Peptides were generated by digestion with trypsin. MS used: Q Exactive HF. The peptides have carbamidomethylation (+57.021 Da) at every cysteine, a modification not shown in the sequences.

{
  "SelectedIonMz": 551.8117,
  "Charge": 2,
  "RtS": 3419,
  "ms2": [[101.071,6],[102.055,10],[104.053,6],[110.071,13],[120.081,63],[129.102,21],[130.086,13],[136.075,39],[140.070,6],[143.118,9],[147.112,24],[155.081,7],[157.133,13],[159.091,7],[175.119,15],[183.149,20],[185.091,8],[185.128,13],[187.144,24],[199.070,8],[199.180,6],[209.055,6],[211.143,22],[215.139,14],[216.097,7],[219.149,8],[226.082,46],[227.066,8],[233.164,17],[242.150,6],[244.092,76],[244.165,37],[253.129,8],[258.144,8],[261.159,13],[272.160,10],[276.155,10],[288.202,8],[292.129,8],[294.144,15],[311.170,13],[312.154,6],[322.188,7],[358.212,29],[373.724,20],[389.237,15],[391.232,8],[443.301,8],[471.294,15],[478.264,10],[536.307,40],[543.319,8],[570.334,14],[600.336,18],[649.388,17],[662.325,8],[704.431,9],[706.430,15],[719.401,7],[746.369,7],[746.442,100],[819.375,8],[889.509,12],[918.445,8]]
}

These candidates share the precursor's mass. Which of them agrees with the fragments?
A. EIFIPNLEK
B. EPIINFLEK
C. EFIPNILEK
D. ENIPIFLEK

D, that is, ENIPIFLEK.

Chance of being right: 0.99
Peak identities:
  746.442 y6
  244.092 b2
  120.081 imm. F
  226.082 b2-18
  536.307 y4
  358.212 PIF internal
  147.112 y1
  211.143 IP internal
  129.102 y1-18
  183.149 IP-28 internal
  373.724 y6^2
  600.336 PIFLE internal
  233.164 IF-28 internal
  649.388 y5
  471.294 IPIF internal
  389.237 y3
  130.086 y1-17
  261.159 IF internal
  102.055 a1
  276.155 y2
  258.144 y2-18
  227.066 b2-17
  216.097 a2